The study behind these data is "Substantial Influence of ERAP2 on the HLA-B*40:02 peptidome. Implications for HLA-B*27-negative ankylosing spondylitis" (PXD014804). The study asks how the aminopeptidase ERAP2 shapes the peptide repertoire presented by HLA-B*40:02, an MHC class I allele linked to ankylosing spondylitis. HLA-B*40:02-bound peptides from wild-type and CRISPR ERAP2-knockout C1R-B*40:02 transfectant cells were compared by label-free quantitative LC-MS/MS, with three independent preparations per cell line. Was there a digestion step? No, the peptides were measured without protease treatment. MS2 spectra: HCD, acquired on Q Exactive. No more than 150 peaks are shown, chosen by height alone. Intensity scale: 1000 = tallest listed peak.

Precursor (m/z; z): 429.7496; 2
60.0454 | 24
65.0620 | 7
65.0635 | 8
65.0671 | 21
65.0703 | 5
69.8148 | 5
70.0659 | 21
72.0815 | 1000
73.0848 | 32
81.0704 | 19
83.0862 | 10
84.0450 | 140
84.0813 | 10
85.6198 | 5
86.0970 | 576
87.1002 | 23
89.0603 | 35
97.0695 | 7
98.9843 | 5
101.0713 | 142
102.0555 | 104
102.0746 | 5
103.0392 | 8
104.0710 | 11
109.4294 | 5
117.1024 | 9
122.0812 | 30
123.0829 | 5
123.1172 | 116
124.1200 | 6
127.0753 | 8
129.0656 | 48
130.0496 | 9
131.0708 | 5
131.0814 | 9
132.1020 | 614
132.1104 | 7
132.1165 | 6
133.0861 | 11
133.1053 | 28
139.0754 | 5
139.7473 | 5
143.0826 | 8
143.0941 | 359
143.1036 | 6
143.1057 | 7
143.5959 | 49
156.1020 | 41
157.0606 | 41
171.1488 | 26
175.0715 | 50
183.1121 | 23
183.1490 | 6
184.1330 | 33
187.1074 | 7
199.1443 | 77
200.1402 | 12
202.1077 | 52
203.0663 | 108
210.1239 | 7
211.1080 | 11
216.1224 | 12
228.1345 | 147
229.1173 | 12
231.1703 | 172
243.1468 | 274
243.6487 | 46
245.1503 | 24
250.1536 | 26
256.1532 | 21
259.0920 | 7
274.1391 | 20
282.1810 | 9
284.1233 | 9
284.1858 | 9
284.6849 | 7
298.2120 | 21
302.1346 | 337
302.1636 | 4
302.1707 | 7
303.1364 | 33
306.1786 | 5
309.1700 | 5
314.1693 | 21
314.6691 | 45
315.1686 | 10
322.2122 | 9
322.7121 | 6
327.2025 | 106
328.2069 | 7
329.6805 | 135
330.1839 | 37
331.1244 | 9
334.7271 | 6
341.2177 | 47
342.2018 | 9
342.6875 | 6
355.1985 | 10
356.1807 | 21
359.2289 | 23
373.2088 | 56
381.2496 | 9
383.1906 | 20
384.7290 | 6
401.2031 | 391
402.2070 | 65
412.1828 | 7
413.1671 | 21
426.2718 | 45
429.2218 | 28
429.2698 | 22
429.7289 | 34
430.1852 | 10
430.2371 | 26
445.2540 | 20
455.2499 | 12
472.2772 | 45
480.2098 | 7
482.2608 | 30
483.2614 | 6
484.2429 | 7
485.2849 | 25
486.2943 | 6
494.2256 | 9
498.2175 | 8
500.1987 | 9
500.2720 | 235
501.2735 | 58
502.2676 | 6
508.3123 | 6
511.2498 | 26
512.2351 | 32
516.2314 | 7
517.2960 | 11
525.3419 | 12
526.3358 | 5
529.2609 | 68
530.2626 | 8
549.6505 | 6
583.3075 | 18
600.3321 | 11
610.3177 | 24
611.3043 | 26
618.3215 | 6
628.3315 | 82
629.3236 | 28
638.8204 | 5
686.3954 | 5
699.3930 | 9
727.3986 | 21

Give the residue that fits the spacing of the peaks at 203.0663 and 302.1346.
The two peaks differ by 99.0683; this matches valine (V), residue mass 99.0684.

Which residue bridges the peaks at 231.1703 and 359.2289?
Gap of 128.0586 observed, consistent with residue mass 128.0586 for glutamine (Q).

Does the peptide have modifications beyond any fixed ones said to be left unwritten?
No, none.

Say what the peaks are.
132.1020 y1, 231.1703 y2, 359.2289 y3, 203.0663 b2, 302.1346 b3, 401.2031 b4, 500.2720 b5, 628.3315 b6, 727.3986 b7, 341.2177 y3-H2O, 342.2018 y3-NH3, 284.1233 b3-H2O, 383.1906 b4-H2O, 482.2608 b5-H2O, 610.3177 b6-H2O, 611.3043 b6-NH3, 60.0454 a1, 175.0715 a2, 274.1391 a3, 373.2088 a4, 472.2772 a5, 600.3321 a6, 171.1488 VV-CO internal, 199.1443 VV internal, 200.1402 VQ-CO internal, 228.1345 VQ internal, 298.2120 VVV internal, 314.1693 DVV internal, 327.2025 VVQ internal, 426.2718 VVVQ internal, 72.0815 imm V, 84.0450 imm Q-NH3, 86.0970 imm L/I, 101.0713 imm Q, 73.0848 imm V iso1, 87.1002 imm L/I iso1, 102.0746 imm Q iso1, 303.1364 b3 iso1, 328.2069 VVQ internal iso1, 402.2070 b4 iso1, 483.2614 b5-H2O iso1, 501.2735 b5 iso1

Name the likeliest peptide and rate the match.
SDVVVQVL
Probability: 0.98

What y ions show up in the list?
y1, y2 and y3.

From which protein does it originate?
Nucleolar GTP-binding protein 2 (GNL2, Q13823), residues 217 to 224.

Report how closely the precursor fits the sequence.
Theoretical m/z 429.7502; mass error -1.4 ppm.

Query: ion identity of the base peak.
m/z: 72.0815 | Ion: imm V | Description: the immonium ion of valine